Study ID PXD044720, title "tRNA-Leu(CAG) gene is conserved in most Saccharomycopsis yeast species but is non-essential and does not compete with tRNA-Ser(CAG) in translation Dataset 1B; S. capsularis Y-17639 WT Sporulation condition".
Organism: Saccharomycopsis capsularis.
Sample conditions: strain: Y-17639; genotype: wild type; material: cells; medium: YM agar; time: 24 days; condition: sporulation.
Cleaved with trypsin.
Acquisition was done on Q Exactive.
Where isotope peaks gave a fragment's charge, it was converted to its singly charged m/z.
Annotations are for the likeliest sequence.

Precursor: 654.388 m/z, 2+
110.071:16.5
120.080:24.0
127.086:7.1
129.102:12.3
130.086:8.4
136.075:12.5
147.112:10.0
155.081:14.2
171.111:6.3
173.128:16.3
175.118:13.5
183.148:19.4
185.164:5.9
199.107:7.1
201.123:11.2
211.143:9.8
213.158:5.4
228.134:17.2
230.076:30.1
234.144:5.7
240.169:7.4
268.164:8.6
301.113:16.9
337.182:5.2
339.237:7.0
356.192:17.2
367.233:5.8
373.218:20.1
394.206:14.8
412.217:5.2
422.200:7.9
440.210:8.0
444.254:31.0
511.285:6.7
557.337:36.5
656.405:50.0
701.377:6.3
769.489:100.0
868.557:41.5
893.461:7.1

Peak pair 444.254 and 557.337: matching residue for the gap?
It works out to 113.083, which fits leucine or isoleucine (L/I) (residue mass 113.084).

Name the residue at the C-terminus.
That is arginine (R).

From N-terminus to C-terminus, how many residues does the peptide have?
Number of residues: 13.

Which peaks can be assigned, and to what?
175.118 y1 +R; 373.218 y3 +PT; 444.254 y4 +A; 557.337 y5 +L; 656.405 y6 +V; 769.489 y7 +L; 868.557 y8 +V; 230.076 b3 +GDG; 440.210 b5 +PI; 356.192 y3-NH3; 422.200 b5-H2O; 412.217 a5; 127.086 internal GP-CO; 155.081 internal GP; 171.111 internal PT-CO; 183.148 internal PI-CO; 185.164 internal IV-CO; 199.107 internal PT; 211.143 internal PI; 213.158 internal IV; 268.164 internal GPI; 367.233 internal GPIV

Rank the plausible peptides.
GDGPIVLVLAPTR, 0.99